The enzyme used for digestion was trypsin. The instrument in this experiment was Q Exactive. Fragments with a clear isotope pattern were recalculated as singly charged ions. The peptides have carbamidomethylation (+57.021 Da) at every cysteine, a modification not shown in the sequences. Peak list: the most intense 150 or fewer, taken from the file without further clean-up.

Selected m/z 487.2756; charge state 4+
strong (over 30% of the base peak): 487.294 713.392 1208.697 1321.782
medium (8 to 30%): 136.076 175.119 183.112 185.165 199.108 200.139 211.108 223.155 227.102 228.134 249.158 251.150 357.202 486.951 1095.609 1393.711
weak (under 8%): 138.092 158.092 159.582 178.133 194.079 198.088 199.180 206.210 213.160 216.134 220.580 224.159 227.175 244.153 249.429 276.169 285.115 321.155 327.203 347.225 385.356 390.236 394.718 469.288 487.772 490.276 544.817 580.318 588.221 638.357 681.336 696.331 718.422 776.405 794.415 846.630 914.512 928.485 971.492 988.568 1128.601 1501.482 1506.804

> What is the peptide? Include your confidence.
VQVLLGAHSLSQPEPSKR
ID confidence: very high

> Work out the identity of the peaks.
175.119 [y1], 244.153 [y4++], 713.392 [y6], 357.202 [y6++], 928.485 [y8], 1128.601 [y10], 1393.711 [y13], 1506.804 [y14], 228.134 [b2], 327.203 [b3], 158.092 [y1-NH3], 469.288 [y4-H2O], 211.108 [b2-NH3], 200.139 [a2]

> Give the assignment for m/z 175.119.
The signal at m/z 175.119 is annotated y1: the last residue (R), charge 1+.

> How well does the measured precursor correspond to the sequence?
Calculated m/z 487.2759 implies an error of -0.6 ppm.

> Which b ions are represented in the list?
b2 and b3.

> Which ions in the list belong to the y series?
y1, y4, y6, y8, y10, y13 and y14.